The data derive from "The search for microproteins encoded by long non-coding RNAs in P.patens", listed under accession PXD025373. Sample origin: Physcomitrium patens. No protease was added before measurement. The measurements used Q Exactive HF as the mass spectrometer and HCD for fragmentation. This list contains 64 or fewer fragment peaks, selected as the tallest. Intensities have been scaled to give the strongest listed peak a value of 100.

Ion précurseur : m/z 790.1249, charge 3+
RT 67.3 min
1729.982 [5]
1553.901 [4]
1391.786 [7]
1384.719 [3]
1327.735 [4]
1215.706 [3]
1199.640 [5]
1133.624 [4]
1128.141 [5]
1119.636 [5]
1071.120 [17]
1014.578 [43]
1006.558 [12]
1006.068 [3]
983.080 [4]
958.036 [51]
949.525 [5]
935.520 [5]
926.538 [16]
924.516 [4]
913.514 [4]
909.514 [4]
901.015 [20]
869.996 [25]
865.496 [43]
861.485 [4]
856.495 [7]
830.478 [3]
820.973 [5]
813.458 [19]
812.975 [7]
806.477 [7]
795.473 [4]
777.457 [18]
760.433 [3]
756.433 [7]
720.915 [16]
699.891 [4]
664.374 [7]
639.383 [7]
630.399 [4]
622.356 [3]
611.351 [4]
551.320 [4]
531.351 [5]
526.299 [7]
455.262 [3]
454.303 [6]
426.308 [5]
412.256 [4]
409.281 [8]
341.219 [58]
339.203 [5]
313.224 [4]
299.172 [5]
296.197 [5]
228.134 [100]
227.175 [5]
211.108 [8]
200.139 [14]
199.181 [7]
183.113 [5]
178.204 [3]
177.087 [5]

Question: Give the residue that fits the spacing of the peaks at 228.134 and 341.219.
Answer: The peaks are 113.085 apart, matching leucine or isoleucine (L/I) with residue mass 113.084.

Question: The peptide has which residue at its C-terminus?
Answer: Residue: alanine (A).

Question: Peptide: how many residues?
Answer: The peptide has 23 residues.

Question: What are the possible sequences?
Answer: INIINAPLQGSKIAEGFAKIISA (confidence 99%)

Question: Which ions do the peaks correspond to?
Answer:
177.087: y2
199.181: internal II-CO
200.139: a2
211.108: b2-NH3
227.175: internal II
228.134: b2
299.172: internal INA
313.224: a3
339.203: internal PLQ
341.219: b3
412.256: internal IINA
426.308: a4
454.303: b4
455.262: internal NIIN
531.351: y5
551.320: b5-NH3
611.351: internal PLQGSK
622.356: b6-NH3
639.383: b6
760.433: y15 2+
806.477: y8
856.495: y17-H2O 2+
865.496: y17 2+
901.015: y18 2+
935.520: y9
949.525: y19-NH3 2+
958.036: y19 2+
1006.068: y20-NH3 2+
1006.558: y10
1014.578: y20 2+
1071.120: y21 2+
1119.636: y11
1128.141: y22 2+
1391.786: y14
1729.982: y17

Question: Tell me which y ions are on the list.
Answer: y2, y5, y8, y9, y10, y11, y14, y15, y17, y18, y19, y20, y21 and y22.

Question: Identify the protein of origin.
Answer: Uncharacterized protein (LOC112291799, A0A2K1JIX3), residues 52 to 74.